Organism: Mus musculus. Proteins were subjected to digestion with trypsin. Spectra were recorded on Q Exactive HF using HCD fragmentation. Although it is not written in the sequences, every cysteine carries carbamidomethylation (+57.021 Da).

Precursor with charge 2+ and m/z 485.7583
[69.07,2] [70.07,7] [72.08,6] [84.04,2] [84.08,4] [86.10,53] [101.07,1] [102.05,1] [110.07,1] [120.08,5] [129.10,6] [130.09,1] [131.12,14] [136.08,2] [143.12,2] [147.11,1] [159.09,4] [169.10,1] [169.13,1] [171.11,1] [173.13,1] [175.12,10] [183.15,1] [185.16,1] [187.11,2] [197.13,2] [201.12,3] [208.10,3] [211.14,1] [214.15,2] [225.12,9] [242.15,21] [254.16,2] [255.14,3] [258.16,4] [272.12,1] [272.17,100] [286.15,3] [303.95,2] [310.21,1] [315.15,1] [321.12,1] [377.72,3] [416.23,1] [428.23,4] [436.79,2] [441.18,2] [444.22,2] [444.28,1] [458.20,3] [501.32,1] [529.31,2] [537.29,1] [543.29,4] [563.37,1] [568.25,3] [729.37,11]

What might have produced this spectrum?
IQWVGDPR, 99%

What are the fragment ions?
272.17 y2; 86.10 imm(L/I); 242.15 b2; 729.37 y6; 175.12 y1; 225.12 b2-NH3; 70.07 imm(P); 72.08 imm(V); 543.29 y5; 258.16 internal-WV-CO; 428.23 b3; 159.09 imm(W); 286.15 internal-WV; 458.20 internal-WVGD; 255.14 y2-NH3; 444.22 y4; 84.04 imm(Q-NH3); 214.15 a2; 254.16 y2-H2O; 101.07 imm(Q); 315.15 internal-QW

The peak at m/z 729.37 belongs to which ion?
The identity of the m/z 729.37 peak is y6: the last 6 residues (WVGDPR), charge 1+.

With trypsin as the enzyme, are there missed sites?
Zero.